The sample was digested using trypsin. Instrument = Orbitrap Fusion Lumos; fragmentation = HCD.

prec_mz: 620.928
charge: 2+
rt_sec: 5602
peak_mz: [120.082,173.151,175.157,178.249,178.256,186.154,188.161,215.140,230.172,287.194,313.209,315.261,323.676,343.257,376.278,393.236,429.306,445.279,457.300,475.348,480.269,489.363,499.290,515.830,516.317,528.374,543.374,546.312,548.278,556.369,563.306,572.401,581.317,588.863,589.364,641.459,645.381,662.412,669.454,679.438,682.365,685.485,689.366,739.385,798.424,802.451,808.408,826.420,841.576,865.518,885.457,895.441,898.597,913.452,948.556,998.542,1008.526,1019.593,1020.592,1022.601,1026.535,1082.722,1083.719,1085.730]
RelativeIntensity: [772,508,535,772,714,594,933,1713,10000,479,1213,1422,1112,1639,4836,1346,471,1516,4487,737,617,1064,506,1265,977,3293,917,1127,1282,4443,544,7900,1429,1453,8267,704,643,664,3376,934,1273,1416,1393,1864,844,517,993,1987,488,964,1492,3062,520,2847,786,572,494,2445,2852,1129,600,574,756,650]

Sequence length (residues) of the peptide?
Residues: 7.

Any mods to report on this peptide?
Yes, the following: a TMT 6/10/11-plex tag on the N-terminus and a TMT 6/10/11-plex tag on K7.

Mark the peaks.
376.28 = y1 | 475.35 = y2 | 572.40 = y3 | 685.49 = y4 | 898.60 = y6 | 343.26 = b1 | 457.30 = b2 | 556.37 = b3 | 669.45 = b4 | 315.26 = a1 | 429.31 = a2 | 528.37 = a3 | 641.46 = a4 | 230.17 = cleaved tag

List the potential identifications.
[+229.1629]-LNVIPVK[+229.1629] (99%)

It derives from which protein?
Sigma54 specific transcriptional regulator, Fis family (Dhaf_2964, B8FYR4), residues 430 to 436.